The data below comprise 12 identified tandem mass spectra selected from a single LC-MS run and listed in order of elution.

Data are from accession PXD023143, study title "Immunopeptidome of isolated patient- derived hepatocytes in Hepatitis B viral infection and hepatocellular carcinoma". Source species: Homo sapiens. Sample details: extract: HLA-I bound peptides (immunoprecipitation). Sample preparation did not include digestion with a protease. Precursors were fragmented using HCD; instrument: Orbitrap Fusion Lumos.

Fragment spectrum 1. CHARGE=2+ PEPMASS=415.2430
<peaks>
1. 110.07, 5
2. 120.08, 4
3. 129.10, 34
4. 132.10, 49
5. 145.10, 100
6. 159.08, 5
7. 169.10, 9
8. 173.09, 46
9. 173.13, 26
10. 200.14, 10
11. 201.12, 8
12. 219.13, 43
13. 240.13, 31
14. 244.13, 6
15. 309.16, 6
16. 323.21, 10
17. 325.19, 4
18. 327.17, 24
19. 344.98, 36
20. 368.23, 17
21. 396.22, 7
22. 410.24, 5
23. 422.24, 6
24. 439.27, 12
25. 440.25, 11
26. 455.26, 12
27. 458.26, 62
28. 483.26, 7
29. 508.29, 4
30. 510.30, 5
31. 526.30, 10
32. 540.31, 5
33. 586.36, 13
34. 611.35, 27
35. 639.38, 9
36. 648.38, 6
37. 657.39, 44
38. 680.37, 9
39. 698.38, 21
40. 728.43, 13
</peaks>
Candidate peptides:
- TAAKPAASI (99%)
PTMs: none
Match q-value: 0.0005
Source protein: BUB3-interacting and GLEBS motif-containing protein ZNF207 (ZNF207, O43670)
Fragment assignments:
| m/z | ion |
|---|---|
| 132.10 | y(1) |
| 219.13 | y(2) |
| 458.26 | y(5) |
| 586.36 | y(6) |
| 657.39 | y(7) |
| 728.43 | y(8) |
| 173.09 | b(2) |
| 244.13 | b(3) |
| 540.31 | b(6) |
| 611.35 | b(7) |
| 698.38 | b(8) |
| 201.12 | y(2)-H2O |
| 440.25 | y(5)-H2O |
| 639.38 | y(7)-H2O |
| 680.37 | b(8)-H2O |
| 145.10 | a(2) |
| 159.08 | int. AS |
| 169.10 | int. PA |
| 200.14 | int. AK |
| 240.13 | int. PAA |
| 327.17 | int. PAAS |
| 368.23 | int. AAKP |

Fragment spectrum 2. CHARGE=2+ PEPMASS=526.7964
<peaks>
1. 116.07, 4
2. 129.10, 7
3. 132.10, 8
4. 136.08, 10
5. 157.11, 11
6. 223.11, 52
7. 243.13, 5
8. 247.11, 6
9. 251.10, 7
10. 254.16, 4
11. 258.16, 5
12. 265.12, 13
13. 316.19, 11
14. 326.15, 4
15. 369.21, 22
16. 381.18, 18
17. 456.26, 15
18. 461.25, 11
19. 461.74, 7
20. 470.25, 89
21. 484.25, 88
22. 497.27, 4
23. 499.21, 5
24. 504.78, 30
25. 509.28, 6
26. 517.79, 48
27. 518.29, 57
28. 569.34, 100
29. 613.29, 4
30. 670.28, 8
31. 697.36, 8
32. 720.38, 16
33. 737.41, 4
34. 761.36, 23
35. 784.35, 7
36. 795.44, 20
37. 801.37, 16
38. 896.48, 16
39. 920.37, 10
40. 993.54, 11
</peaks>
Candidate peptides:
- RTPEPRPSL (99%)
PTMs: none
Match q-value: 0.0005
Source protein: N-acetylmuramoyl-L-alanine amidase (PGLYRP2, Q96PD5)
Fragment assignments:
| m/z | ion |
|---|---|
| 132.10 | y(1) |
| 316.19 | y(3) |
| 569.34 | y(5) |
| 795.44 | y(7) |
| 896.48 | y(8) |
| 258.16 | b(2) |
| 484.25 | b(4) |
| 737.41 | b(6) |
| 369.21 | b(6)^2 |
| 461.25 | b(8)^2 |
| 720.38 | b(6)-NH3 |
| 456.26 | a(4) |
| 517.79 | precursor-H2O^2 |
| 518.29 | precursor-NH3^2 |
| 254.16 | int. PR |

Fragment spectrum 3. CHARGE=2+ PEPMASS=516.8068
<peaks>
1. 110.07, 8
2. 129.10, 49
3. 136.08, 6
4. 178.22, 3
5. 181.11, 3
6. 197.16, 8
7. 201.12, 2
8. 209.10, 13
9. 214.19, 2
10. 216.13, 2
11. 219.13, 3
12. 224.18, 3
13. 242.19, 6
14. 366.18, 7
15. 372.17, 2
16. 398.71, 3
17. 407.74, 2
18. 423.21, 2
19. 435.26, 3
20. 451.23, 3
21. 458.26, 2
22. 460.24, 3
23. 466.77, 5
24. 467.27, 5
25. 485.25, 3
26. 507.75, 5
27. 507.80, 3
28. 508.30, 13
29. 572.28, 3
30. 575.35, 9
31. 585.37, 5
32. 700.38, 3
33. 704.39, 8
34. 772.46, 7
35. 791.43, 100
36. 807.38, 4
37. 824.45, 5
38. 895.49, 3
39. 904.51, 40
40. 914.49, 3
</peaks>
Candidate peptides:
- KISESLRTV (99%)
PTMs: none
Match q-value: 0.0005
Source protein: Utrophin (UTRN, P46939)
Fragment assignments:
| m/z | ion |
|---|---|
| 219.13 | y(2) |
| 575.35 | y(5) |
| 704.39 | y(6) |
| 791.43 | y(7) |
| 904.51 | y(8) |
| 242.19 | b(2) |
| 458.26 | b(4) |
| 407.74 | b(7)^2 |
| 201.12 | y(2)-H2O |
| 224.18 | b(2)-H2O |
| 214.19 | a(2) |
| 507.80 | precursor-H2O^2 |
| 508.30 | precursor-NH3^2 |

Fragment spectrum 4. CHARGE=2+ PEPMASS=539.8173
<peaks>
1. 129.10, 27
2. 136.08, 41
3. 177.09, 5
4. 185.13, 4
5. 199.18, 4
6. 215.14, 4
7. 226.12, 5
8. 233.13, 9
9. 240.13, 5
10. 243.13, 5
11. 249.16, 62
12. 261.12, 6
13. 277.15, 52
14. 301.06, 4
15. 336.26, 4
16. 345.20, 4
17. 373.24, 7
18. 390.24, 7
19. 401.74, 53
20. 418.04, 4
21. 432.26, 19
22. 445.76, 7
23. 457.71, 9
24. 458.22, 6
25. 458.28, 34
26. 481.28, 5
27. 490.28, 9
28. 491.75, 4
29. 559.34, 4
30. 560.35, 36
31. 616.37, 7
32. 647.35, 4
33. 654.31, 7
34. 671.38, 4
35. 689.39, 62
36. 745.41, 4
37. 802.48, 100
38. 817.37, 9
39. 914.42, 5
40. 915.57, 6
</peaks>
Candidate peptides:
- YLLEKSRAV (99%)
PTMs: none
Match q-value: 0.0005
Source protein: Myosin-10 (MYH10, P35580)
Fragment assignments:
| m/z | ion |
|---|---|
| 432.26 | y(4) |
| 560.35 | y(5) |
| 689.39 | y(6) |
| 345.20 | y(6)^2 |
| 802.48 | y(7) |
| 401.74 | y(7)^2 |
| 915.57 | y(8) |
| 458.28 | y(8)^2 |
| 277.15 | b(2) |
| 390.24 | b(3) |
| 445.76 | b(7)^2 |
| 481.28 | b(8)^2 |
| 671.38 | y(6)-H2O |
| 249.16 | a(2) |
| 215.14 | int. LE-CO |
| 243.13 | int. LE |
| 136.08 | imm. Y |

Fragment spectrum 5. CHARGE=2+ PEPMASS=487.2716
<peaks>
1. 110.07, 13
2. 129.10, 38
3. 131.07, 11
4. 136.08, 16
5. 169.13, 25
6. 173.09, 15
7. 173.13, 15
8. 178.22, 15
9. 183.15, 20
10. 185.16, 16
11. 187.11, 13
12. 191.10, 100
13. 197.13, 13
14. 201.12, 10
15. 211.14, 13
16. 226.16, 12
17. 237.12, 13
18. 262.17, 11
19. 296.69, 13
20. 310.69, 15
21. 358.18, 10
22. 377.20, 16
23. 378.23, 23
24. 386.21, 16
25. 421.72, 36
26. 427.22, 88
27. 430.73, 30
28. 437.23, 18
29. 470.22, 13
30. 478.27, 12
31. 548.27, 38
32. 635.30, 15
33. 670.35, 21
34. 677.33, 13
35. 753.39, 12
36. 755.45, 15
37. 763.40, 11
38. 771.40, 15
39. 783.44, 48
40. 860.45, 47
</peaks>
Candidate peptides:
- LPKSPPYTA (99%)
PTMs: none
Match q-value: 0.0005
Source protein: Eukaryotic translation initiation factor 4B (EIF4B, P23588)
Fragment assignments:
| m/z | ion |
|---|---|
| 191.10 | y(2) |
| 548.27 | y(5) |
| 635.30 | y(6) |
| 763.40 | y(7) |
| 860.45 | y(8) |
| 430.73 | y(8)^2 |
| 211.14 | b(2) |
| 262.17 | b(5)^2 |
| 310.69 | b(6)^2 |
| 783.44 | b(7) |
| 173.09 | y(2)-H2O |
| 421.72 | y(8)-H2O^2 |
| 183.15 | a(2) |
| 755.45 | a(7) |
| 478.27 | precursor-H2O^2 |
| 226.16 | int. PK |
| 358.18 | int. PPY |
| 670.35 | int. PKSPPY |
| 136.08 | imm. Y |

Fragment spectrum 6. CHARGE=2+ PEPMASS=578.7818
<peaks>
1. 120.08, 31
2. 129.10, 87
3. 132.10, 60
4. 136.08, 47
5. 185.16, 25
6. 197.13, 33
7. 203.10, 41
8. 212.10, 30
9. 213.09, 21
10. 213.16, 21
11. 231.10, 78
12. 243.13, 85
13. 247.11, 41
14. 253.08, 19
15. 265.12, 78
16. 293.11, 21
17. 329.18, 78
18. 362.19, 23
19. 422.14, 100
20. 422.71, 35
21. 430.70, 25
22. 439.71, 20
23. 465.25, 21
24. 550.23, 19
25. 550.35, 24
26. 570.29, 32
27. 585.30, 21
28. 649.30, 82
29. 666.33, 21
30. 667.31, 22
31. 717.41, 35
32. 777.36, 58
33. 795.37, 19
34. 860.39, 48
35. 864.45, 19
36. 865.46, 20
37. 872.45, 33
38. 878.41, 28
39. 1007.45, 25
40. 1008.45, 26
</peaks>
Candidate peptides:
- EYM[Oxidation]KVQTEI (99%)
PTMs: oxidation on M3
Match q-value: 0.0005
Source protein: Mitogen-activated protein kinase kinase kinase 7 (MAP3K7, O43318)
Fragment assignments:
| m/z | ion |
|---|---|
| 132.10 | y(1) |
| 362.19 | y(3) |
| 717.41 | y(6) |
| 864.45 | y(7) |
| 293.11 | b(2) |
| 667.31 | b(5) |
| 795.37 | b(6) |
| 243.13 | y(2)-H2O |
| 422.14 | b(3)-H2O |
| 550.23 | b(4)-H2O |
| 649.30 | b(5)-H2O |
| 777.36 | b(6)-H2O |
| 878.41 | b(7)-H2O |
| 439.71 | b(7)-H2O^2 |
| 1007.45 | b(8)-H2O |
| 265.12 | a(2) |
| 203.10 | int. TE-CO |
| 213.09 | int. TE-H2O |
| 231.10 | int. TE |
| 329.18 | int. VQT |
| 136.08 | imm. Y |
| 1008.45 | b(8)-H2O 13C |

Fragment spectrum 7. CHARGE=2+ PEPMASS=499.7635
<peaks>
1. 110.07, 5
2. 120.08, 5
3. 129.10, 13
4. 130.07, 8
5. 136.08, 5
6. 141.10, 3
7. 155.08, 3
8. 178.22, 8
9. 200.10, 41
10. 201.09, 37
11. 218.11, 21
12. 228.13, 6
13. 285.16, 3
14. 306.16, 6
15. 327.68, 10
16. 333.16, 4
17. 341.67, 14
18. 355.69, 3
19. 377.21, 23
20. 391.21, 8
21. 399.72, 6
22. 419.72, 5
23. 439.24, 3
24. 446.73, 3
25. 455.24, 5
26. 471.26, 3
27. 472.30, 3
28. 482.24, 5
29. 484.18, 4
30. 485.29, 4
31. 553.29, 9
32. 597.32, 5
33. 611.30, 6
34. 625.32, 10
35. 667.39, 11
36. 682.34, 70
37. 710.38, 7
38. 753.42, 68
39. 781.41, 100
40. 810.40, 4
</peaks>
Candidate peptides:
- APRNWGVQA (98%)
PTMs: none
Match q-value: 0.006
Source protein: Ciliary microtubule associated protein 1B (CIMAP1B, A8MYP8)
Fragment assignments:
| m/z | ion |
|---|---|
| 218.11 | y(2) |
| 439.24 | b(4) |
| 625.32 | b(5) |
| 682.34 | b(6) |
| 341.67 | b(6)^2 |
| 781.41 | b(7) |
| 391.21 | b(7)^2 |
| 455.24 | b(8)^2 |
| 200.10 | y(2)-H2O |
| 201.09 | y(2)-NH3 |
| 333.16 | b(6)-NH3^2 |
| 446.73 | b(8)-NH3^2 |
| 141.10 | a(2) |
| 597.32 | a(5) |
| 753.42 | a(7) |
| 228.13 | int. VQ |
| 285.16 | int. GVQ |
| 611.30 | int. PRNWG |
| 710.38 | int. PRNWGV |

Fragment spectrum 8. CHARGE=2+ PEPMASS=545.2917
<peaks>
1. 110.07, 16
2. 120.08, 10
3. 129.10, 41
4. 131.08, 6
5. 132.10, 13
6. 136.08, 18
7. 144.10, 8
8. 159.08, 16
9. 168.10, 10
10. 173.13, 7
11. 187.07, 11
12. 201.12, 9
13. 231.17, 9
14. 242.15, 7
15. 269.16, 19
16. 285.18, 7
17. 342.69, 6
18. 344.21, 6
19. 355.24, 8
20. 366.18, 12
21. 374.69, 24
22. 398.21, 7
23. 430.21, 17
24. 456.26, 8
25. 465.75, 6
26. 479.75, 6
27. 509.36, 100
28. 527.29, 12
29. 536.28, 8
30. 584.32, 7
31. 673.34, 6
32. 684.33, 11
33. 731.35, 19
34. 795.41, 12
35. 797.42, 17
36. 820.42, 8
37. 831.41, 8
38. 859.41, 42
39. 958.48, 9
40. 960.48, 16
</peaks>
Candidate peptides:
- DALRQM[Oxidation]QVL (99%)
PTMs: oxidation on M6
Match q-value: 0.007
Source protein: Signal transducer and activator of transcription 5A (STAT5A, P42229)
Fragment assignments:
| m/z | ion |
|---|---|
| 132.10 | y(1) |
| 231.17 | y(2) |
| 187.07 | b(2) |
| 456.26 | b(4) |
| 584.32 | b(5) |
| 731.35 | b(6) |
| 366.18 | b(6)^2 |
| 859.41 | b(7) |
| 430.21 | b(7)^2 |
| 958.48 | b(8) |
| 479.75 | b(8)^2 |
| 795.41 | b(7)-CH4SO |
| 159.08 | a(2) |
| 831.41 | a(7) |
Another precursor seems to contribute: KYLSDNVHL (2+), giving y(2) 269.16, y(6) 684.33, y(7) 797.42, b(7) 820.42, y(8) 960.48

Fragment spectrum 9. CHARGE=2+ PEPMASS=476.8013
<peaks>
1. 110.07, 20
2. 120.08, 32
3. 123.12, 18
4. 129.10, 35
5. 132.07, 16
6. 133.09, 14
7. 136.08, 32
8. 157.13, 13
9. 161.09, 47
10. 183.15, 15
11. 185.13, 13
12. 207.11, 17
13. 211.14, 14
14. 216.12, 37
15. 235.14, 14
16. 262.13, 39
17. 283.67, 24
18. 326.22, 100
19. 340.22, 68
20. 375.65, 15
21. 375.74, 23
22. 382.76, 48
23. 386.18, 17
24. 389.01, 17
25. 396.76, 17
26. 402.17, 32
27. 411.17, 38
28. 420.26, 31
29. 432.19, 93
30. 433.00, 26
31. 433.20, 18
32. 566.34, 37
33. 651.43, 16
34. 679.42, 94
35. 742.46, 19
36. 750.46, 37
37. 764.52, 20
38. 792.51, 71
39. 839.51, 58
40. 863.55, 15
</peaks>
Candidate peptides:
- LPARQLLAA (99%)
PTMs: none
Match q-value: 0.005
Source protein: Serine/threonine-protein kinase PLK3 (PLK3, Q9H4B4)
Fragment assignments:
| m/z | ion |
|---|---|
| 161.09 | y(2) |
| 742.46 | y(7) |
| 839.51 | y(8) |
| 420.26 | y(8)^2 |
| 211.14 | b(2) |
| 566.34 | b(5) |
| 283.67 | b(5)^2 |
| 679.42 | b(6) |
| 340.22 | b(6)^2 |
| 792.51 | b(7) |
| 396.76 | b(7)^2 |
| 863.55 | b(8) |
| 183.15 | a(2) |
| 651.43 | a(6) |
| 764.52 | a(7) |

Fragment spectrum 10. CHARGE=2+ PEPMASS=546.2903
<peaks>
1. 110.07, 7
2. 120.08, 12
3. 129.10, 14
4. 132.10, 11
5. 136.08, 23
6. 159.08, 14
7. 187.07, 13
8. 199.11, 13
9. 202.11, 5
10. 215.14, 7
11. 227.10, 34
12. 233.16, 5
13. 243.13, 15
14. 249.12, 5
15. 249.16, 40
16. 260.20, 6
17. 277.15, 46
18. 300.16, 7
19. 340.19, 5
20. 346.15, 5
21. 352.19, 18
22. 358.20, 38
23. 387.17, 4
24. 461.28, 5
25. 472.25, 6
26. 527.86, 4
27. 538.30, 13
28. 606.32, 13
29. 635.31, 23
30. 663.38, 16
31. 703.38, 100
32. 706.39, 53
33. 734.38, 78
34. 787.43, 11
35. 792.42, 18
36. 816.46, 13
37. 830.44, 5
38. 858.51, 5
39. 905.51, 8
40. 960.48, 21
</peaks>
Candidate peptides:
- DALEFQQKL (98%)
PTMs: none
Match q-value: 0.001
Source protein: FYVE and coiled-coil domain-containing protein 1 (FYCO1, Q9BQS8)
Fragment assignments:
| m/z | ion |
|---|---|
| 132.10 | y(1) |
| 260.20 | y(2) |
| 663.38 | y(5) |
| 792.42 | y(6) |
| 905.51 | y(7) |
| 187.07 | b(2) |
| 300.16 | b(3) |
| 960.48 | b(8) |
| 159.08 | a(2) |
| 120.08 | imm. F |

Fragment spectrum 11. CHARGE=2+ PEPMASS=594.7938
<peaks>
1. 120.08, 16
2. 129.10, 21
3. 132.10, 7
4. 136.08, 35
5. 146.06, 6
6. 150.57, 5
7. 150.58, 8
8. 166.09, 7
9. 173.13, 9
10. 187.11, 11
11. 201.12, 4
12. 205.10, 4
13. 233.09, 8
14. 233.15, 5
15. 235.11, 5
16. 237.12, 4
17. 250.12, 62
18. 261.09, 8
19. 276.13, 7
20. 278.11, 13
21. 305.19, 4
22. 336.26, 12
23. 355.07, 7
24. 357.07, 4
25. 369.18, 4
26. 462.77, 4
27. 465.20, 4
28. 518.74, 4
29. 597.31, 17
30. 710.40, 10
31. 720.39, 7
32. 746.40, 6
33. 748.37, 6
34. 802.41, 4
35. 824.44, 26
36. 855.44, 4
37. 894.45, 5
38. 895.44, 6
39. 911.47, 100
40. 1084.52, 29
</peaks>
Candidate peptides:
- NYSNIRFQF (99%)
PTMs: none
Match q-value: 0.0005
Source protein: Phosphatidylinositol-3,5-bisphosphate 3-phosphatase MTMR6 (MTMR6, Q9Y217)
Fragment assignments:
| m/z | ion |
|---|---|
| 166.09 | y(1) |
| 597.31 | y(4) |
| 710.40 | y(5) |
| 824.44 | y(6) |
| 911.47 | y(7) |
| 278.11 | b(2) |
| 748.37 | b(6) |
| 895.44 | b(7) |
| 276.13 | y(2)-H2O |
| 894.45 | y(7)-NH3 |
| 261.09 | b(2)-NH3 |
| 250.12 | a(2) |
| 120.08 | imm. F |
| 136.08 | imm. Y |

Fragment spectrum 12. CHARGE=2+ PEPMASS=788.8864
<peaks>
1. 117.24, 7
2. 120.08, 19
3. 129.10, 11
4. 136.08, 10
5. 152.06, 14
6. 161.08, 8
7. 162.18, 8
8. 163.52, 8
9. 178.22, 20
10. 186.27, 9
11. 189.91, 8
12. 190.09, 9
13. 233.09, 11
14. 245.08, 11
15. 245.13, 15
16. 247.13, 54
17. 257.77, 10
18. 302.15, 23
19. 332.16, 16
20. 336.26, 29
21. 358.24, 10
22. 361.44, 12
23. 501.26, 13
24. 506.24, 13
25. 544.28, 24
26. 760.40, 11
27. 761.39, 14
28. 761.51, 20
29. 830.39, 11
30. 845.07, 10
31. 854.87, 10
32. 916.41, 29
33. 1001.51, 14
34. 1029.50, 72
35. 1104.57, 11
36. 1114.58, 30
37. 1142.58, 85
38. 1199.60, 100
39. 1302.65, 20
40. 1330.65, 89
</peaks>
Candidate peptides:
- [Acetyl]-SNTQAERSIIGMID (90%)
PTMs: acetylation on the N-terminus
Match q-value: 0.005
Fragment assignments:
| m/z | ion |
|---|---|
| 247.13 | y(2) |
| 1104.57 | y(10) |
| 916.41 | b(8) |
| 1029.50 | b(9) |
| 1142.58 | b(10) |
| 1199.60 | b(11) |
| 1330.65 | b(12) |
| 544.28 | y(10)-NH3^2 |
| 506.24 | b(9)-H2O^2 |
| 1302.65 | a(12) |
| 302.15 | int. IGM |